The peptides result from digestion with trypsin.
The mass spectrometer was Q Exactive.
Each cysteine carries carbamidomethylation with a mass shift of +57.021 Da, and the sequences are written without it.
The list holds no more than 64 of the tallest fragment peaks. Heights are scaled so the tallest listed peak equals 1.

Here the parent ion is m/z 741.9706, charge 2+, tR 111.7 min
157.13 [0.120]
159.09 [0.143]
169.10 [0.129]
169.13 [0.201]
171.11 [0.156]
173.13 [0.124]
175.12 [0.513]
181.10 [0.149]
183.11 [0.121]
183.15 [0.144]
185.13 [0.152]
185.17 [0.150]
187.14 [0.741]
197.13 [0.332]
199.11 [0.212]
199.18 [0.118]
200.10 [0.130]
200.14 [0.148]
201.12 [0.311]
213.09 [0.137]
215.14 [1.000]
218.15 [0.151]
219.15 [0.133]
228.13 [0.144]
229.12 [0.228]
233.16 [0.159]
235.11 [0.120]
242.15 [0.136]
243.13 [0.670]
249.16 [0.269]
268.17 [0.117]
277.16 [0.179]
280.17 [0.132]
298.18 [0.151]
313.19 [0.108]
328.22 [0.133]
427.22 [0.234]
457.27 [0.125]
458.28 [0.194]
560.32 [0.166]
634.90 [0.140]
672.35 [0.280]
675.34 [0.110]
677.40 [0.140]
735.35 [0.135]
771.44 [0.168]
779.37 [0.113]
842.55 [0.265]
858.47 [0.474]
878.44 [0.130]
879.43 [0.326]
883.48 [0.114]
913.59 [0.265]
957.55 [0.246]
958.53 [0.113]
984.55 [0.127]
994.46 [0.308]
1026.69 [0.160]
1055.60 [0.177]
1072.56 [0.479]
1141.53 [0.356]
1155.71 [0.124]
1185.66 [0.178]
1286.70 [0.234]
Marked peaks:
- y2+ +AK, 218.15
- y8+, 842.55
- y9+ +A, 913.59
- y11+ +EL, 1155.71
- y12++ +L, 634.90
- b2+ +TI, 215.14
- b3+ +L, 328.22
- b4+ +E, 457.27
- y2-H2O+, 200.14
- y2-NH3+, 201.12
- b2-H2O+, 197.13
- a2+, 187.14
- int. AGV, 228.13
- int. LAG, 242.15
Call: TILELAGVKNILAK - 90%
Monoisotopic mass: 1481.9181 Da
Bonds covered: 6 of 13
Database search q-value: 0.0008
Residues whose order the peaks leave open: T1-I2, G7-L12, A13-K14